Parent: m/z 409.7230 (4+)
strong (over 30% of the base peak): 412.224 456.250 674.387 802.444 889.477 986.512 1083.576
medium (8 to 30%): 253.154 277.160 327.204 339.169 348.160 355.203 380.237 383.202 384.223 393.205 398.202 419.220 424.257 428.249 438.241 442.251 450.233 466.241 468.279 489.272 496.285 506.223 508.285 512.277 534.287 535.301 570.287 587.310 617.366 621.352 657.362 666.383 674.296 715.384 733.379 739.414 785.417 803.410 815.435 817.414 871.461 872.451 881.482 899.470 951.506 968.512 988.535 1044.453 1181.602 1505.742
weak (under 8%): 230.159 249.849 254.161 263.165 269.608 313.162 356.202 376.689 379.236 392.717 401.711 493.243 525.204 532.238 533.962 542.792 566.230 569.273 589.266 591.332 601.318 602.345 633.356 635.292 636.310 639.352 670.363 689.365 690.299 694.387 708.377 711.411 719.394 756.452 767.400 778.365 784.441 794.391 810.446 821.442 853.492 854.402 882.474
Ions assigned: 489.272 = y5+, 617.366 = y6+ +K, 674.387 = y7+ +G, 802.444 = y8+ +Q, 889.477 = y9+ +S, 986.512 = y10+ +P, 1083.576 = y11+ +P, 719.394 = y14++ +RTP, 512.277 = y15+++ +P, 355.203 = b3+ +TPR, 456.250 = b4+ +T, 277.160 = b5++ +P, 383.202 = b11+++, 657.362 = y7-NH3+, 784.441 = y8-H2O+, 785.417 = y8-NH3+, 392.717 = y8-H2O++, 393.205 = y8-NH3++, 871.461 = y9-H2O+, 872.451 = y9-NH3+, 968.512 = y10-H2O+, 438.241 = b4-H2O+, 535.301 = b5-H2O+, 817.414 = b8-NH3+, 327.204 = a3+, 254.161 = int PR, 356.202 = b3+ iso1
Peptide matches:
1. TPRTPPPSQGKGRGLS | 0.99
Modifications: none
Chemical formula: C69H118N24O22
Share of listed intensity explained: 52%
Bonds covered: 11 of 15
Source protein: Myelin basic protein (Mbp, P02688)
Residues: 119-134
Organism: Rattus norvegicus
Observed mass: 1634.863 Da
Order not shown by the fragments: G12-S16

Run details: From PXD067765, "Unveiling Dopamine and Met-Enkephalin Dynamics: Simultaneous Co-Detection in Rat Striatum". The sample derives from Rattus norvegicus. Proteolytic digestion was not part of the sample preparation. These spectra were measured on timsTOF Pro 2.